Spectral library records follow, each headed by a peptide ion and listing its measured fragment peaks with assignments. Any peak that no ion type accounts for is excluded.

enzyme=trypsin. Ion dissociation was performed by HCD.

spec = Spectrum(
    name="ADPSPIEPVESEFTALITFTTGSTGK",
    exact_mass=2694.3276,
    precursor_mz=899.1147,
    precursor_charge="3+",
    peak_list=[(147.113,7,"y1"),(173.091,10,"int(TA)"),(185.092,40,"int(PS)"),(187.144,8,"int(IT-CO)"),(215.138,12,"int(IT)"),(227.176,8,"int(LI)"),(284.124,10,"b3"),(305.182,18,"y3"),(326.171,12,"y7 2+"),(340.187,45,"int(PIE)"),(371.159,19,"b4"),(392.215,38,"y4"),(449.236,47,"y5"),(524.272,50,"int(PSPIE)"),(542.244,17,"int(PVESE)"),(550.283,64,"y6"),(581.295,18,"b6"),(651.335,56,"y7"),(710.335,100,"b7"),(798.400,89,"y8"),(881.436,21,"y9-H2O"),(1012.525,92,"y10"),(1125.617,44,"y11"),(1251.573,15,"b12"),(1297.704,13,"y13")]
)
Conf.: 99%

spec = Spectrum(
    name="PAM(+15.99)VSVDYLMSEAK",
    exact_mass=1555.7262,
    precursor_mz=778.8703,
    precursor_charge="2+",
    peak_list=[(141.102,30,"a2"),(147.112,8,"y1"),(169.097,50,"b2"),(187.108,6,"int(VS)"),(200.139,4,"y2-H2O"),(201.123,4,"y2-NH3"),(218.149,24,"y2"),(219.080,14,"int(AM(+15.99))"),(219.115,26,"int(M(+15.99)V-CO)"),(247.110,7,"int(M(+15.99)V)"),(252.134,19,"b3-CH4SO"),(279.098,3,"int(DY)"),(316.133,100,"b3"),(347.194,5,"y3"),(387.206,16,"a4"),(392.182,5,"int(DYL)"),(415.202,20,"b4"),(416.213,5,"y4-H2O"),(434.225,37,"y4"),(484.224,8,"b5-H2O"),(502.239,6,"b5"),(565.267,23,"y5"),(678.356,6,"y6"),(698.328,4,"b7-H2O"),(746.877,7,"precursor-CH4SO 2+"),(841.411,23,"y7"),(956.446,28,"y8"),(1055.505,26,"y9"),(1142.538,89,"y10"),(1241.619,36,"y11"),(1395.688,15,"y13-CH4SO")]
)
Conf.: 99%